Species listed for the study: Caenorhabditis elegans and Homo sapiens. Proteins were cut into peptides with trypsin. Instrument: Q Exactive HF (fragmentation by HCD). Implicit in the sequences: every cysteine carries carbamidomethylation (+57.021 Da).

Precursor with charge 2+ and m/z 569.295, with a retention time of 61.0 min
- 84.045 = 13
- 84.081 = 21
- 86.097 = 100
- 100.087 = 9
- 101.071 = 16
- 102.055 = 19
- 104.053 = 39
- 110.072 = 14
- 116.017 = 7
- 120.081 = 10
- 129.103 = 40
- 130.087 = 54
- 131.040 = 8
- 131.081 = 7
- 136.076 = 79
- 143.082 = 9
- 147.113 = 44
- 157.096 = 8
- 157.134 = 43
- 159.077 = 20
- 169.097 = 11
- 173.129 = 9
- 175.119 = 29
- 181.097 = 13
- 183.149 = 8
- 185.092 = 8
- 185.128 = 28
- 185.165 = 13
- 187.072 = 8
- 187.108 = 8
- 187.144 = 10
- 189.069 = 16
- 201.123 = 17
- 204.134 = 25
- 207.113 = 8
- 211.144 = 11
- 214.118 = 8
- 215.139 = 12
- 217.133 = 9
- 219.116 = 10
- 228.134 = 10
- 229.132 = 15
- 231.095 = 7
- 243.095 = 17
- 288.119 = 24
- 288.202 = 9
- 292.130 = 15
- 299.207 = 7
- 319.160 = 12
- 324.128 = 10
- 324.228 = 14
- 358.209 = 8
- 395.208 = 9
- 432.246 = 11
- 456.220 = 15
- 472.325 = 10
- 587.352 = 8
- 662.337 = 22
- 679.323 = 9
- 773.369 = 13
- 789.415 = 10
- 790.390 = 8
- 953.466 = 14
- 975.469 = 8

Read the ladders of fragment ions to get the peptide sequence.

Given a precursor m/z of 569.295 and a charge of 2+, the neutral mass equals 1136.575 Da.

Here is the y series, read from the C-terminus and starting from water plus a proton (19.018):
y1 147.113: +128.095 = K
y2 204.134: +57.021 = G
y3 319.160: +115.026 = D
y4 432.246: +113.086 = L/I
y6 662.337: +230.091 = possibly E + T, or M + V (order not shown)
y7 790.390: +128.053 = Q
y8 953.466: +163.076 = Y
From the final y ion to the whole peptide (MH+): 184.12 = possibly A + L/I (order not shown)

Partial sequence: [184.12]YQ[230.091]LDGK. Each L may be isoleucine.

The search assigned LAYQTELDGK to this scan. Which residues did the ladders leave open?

LA accounts for the 184.12 gap (calc. 184.121).
TE accounts for the 230.091 gap (calc. 230.090).
The peptide's calculated mass is 1136.571 Da.

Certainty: almost certain, 99%
Annotation: y1 at 147.113, y2 at 204.134, y3 at 319.160, y4 at 432.246, y6 at 662.337, y7 at 790.390, y8 at 953.466, b2 at 185.128, y1-18 at 129.103, y1-17 at 130.087, y2-17 at 187.108, y7-17 at 773.369, a2 at 157.134, int. YQ at 292.130, imm. E-18 at 84.045, imm. K-17 at 84.081, imm. L/I at 86.097, imm. Q at 101.071, imm. E at 102.055, imm. Y at 136.076